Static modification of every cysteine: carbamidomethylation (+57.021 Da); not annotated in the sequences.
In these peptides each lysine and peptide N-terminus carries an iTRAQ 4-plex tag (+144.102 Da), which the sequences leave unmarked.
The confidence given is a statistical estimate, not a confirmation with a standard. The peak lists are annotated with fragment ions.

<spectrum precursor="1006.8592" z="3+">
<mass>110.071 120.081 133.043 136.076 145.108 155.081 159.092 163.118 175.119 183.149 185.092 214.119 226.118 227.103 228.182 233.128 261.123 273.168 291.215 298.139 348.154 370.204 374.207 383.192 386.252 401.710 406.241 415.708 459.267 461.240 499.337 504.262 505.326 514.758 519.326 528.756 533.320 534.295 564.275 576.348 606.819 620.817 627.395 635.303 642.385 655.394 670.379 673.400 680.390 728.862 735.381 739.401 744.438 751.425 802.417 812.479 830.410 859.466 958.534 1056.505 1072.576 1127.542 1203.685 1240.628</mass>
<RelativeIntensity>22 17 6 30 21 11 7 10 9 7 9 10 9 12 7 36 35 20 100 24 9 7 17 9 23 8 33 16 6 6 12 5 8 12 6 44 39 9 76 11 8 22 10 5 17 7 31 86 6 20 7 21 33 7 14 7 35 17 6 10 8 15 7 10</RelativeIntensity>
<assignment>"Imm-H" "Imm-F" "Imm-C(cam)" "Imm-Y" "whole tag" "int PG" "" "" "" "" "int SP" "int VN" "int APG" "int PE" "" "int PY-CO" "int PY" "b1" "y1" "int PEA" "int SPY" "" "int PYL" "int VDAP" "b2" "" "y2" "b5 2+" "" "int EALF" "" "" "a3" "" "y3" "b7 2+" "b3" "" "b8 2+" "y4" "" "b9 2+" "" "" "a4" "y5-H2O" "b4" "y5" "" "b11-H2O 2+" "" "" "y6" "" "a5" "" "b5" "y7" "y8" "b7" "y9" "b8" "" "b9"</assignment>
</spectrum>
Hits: {"QLFHCPEALFSPYLVNVDAPGIDK": "99%"}
Formula: C134[13C]6H212N32[15N]2O38S | Share of listed intensity explained: 85% | Cleavages seen: 17 of 23 | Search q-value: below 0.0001 | From protein: Actin-related protein T3 (Actrt3, Q8BXF8) | Position in protein: 247-270 | Organism: Mus musculus | Observed mass: 3017.556 Da | Residues whose order the peaks leave open: P6-E7, F10-V15

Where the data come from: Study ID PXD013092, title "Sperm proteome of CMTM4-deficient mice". The biological source of the sample is Mus musculus. Sample conditions: material: sperm; itraq mix: Cmtm4 knockout and wild type. Enzyme used for proteolysis: trypsin. For these measurements the instrument was Q Exactive.